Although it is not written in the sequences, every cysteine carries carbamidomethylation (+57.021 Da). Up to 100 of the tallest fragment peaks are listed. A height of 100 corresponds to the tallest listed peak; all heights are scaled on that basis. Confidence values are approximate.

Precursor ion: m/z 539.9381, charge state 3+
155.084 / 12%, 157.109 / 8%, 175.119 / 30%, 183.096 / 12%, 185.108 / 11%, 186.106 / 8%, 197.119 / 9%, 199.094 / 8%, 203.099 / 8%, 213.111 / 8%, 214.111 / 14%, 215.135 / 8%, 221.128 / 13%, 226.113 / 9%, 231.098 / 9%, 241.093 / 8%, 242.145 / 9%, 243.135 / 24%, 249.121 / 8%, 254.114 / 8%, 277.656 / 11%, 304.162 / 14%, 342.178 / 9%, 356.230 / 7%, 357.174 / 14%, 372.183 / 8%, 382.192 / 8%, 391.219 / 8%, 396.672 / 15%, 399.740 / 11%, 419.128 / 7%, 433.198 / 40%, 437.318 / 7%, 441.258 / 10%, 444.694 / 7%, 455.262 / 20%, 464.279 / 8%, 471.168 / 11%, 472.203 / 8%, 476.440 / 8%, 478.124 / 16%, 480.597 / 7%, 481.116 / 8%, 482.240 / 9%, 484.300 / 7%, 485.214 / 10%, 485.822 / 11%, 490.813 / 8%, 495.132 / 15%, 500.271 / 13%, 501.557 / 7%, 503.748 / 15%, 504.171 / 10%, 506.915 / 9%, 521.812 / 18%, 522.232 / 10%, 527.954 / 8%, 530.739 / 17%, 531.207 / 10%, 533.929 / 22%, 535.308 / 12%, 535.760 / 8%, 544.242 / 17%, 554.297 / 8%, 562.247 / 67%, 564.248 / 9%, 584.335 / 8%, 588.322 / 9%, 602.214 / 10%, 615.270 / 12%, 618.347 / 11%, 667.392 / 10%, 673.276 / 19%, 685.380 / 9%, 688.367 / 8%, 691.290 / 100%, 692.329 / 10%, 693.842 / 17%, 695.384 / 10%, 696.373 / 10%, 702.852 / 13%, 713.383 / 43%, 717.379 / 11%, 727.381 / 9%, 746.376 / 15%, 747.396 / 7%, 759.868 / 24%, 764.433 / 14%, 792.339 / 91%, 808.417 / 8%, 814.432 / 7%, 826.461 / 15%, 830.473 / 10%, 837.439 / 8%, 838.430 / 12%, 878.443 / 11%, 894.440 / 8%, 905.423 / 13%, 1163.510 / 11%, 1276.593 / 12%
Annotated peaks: 175.119 [y1], 304.162 [y2], 562.247 [y4], 691.290 [y5], 792.339 [y6], 396.672 [y6(2+)], 905.423 [y7], 1163.510 [y9], 1276.593 [y10], 702.852 [y11(2+)], 759.868 [y12(2+)], 506.915 [y12(3+)], 584.335 [b5], 713.383 [b6], 826.461 [b7], 157.109 [y1-18], 544.242 [y4-18], 673.276 [y5-18], 693.842 [y11-18(2+)], 455.262 [b8-18(2+)], 533.929 [p-18(3+)], 231.098 [internal TE], 243.135 [internal IE], 356.230 [internal NKI], 500.271 [internal KIEE]
First choice: VNKIEELTEEEER, 0.99
Mods: none; Chemical formula: C67H112N18O28; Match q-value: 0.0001; Protein match: Nuclear migration protein nudC (TGME49_233680, A0A125YI33); Species: Toxoplasma gondii

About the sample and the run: Sample: Toxoplasma gondii ME49. Recorded for this sample: extract: streptavidin enrichment of biotinylated proteins, in-gel tryptic digest. The proteins underwent trypsin digestion.